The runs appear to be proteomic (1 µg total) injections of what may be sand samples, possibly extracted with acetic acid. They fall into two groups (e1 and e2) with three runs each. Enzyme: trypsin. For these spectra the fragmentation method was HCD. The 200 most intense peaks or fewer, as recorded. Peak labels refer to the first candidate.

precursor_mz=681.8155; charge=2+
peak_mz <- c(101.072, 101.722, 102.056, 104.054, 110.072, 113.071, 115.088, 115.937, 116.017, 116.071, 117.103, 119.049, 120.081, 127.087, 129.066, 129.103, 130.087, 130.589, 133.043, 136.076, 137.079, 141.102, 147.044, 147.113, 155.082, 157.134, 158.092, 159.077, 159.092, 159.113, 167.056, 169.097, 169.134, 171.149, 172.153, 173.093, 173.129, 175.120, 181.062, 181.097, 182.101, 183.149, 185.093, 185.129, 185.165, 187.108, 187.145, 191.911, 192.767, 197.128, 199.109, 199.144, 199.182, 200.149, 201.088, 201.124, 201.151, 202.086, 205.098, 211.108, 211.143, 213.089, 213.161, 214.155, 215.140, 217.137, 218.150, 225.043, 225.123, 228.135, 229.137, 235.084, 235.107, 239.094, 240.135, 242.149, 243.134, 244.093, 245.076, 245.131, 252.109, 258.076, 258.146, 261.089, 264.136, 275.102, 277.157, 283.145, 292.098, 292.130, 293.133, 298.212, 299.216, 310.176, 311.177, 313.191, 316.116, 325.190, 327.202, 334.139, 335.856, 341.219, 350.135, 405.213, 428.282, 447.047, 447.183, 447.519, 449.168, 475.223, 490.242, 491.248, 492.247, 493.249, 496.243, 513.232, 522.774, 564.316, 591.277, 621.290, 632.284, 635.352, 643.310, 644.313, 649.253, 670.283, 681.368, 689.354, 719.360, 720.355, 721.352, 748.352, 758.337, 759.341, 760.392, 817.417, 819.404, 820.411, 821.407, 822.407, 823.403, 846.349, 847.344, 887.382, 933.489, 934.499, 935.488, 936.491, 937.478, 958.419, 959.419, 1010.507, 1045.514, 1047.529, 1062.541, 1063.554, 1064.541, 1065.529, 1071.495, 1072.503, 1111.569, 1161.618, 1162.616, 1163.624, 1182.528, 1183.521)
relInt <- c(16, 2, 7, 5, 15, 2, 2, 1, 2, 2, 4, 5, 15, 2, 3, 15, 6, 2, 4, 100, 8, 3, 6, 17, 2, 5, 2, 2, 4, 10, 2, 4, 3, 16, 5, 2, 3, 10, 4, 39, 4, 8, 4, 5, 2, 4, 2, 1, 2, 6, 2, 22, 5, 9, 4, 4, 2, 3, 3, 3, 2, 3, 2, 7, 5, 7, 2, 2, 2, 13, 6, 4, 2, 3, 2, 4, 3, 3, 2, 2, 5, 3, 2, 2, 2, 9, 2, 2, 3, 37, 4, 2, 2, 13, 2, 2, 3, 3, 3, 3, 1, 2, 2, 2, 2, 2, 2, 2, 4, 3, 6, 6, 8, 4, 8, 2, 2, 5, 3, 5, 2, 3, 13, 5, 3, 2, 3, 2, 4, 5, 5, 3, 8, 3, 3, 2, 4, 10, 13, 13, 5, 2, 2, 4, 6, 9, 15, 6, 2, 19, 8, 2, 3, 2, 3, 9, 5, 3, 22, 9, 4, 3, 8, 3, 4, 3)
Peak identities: 101.072 immonium Q | 102.056 immonium E | 120.081 immonium F | 129.103 y1-H2O | 130.087 y1-NH3 | 136.076 immonium Y | 137.079 immonium Y isotope | 147.113 y1 | 264.136 a2 | 275.102 b2-NH3 | 292.130 b2 | 293.133 b2 isotope | 310.176 y2 | 311.177 y2 isotope | 316.116 int(AED) | 334.139 int(FGE) | 350.135 int(GEY) | 405.213 b3 | 449.168 int(EDFG) | 496.243 y4 | 591.277 y10-H2O 2+ | 643.310 y5 | 644.313 y5 isotope | 758.337 y6 | 759.341 y6 isotope | 887.382 y7 | 958.419 y8 | 959.419 y8 isotope | 1071.495 y9 | 1072.503 y9 isotope | 1182.528 y10-NH3 | 1183.521 y10-NH3 isotope
Shortlist:
#1 YQIAEDFGEYK (prob. 99%)
Chemical formula: C63H87N13O21
Monoisotopic mass: 1361.6139 Da
Precursor mass error: +1.8 ppm
Explained intensity: 38%
Cleavages seen: 8 of 10
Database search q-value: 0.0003